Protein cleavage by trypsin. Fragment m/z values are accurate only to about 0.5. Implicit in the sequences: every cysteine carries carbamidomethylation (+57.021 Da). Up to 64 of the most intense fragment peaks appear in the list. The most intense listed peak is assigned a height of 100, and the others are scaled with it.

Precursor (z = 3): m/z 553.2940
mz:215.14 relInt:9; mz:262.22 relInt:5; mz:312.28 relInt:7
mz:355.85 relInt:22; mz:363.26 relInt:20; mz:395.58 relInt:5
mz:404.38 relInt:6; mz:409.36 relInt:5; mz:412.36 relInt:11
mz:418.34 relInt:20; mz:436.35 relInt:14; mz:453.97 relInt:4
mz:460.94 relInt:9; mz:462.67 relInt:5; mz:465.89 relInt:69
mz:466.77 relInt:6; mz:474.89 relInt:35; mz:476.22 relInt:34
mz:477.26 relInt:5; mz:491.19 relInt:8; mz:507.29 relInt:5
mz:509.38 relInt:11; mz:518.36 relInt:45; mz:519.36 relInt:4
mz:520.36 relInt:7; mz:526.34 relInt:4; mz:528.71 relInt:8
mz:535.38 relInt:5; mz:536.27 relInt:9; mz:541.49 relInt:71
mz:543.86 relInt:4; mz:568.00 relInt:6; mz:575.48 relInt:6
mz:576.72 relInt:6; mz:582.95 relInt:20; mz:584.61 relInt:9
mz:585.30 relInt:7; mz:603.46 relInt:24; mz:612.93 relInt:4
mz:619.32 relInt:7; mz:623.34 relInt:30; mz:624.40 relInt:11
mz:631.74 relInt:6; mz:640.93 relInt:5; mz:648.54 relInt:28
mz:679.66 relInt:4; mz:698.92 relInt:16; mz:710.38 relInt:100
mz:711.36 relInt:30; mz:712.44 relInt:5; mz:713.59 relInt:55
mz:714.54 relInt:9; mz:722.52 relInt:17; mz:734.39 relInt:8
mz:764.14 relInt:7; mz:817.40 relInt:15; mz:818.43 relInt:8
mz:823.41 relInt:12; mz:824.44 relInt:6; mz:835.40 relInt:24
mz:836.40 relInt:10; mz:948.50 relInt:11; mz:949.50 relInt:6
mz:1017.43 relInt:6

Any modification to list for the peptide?
None to report.

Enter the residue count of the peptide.
A total of 14 residues.

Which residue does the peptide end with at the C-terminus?
K = lysine.

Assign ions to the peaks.
b2 = 215.14, y2 = 262.22, y5²⁺ = 312.28, y6²⁺ = 355.85, y3 = 363.26, y7²⁺ = 412.36, b7²⁺ = 418.34, y8²⁺ = 462.67, b8-H2O²⁺ = 465.89, b8²⁺ = 474.89, y4 = 476.22, y4 iso1 = 477.26, b4 = 491.19, b9-H2O²⁺ = 509.38, b9²⁺ = 518.36, y9²⁺ = 520.36, b10-H2O²⁺ = 582.95, y10²⁺ = 584.61, b5 = 619.32, y5 = 623.34, y5 iso1 = 624.40, y11²⁺ = 640.93, b11²⁺ = 648.54, b12²⁺ = 698.92, y6 = 710.38, y6 iso1 = 711.36, y12-H2O²⁺ = 713.59, y12²⁺ = 722.52, b6 = 734.39, b7-H2O = 817.40, y7 = 823.41, y7 iso1 = 824.44, b7 = 835.40, b7 iso1 = 836.40, b8 = 948.50, b8 iso1 = 949.50

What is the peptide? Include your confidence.
LTYLQDTLSFLTDK 0.99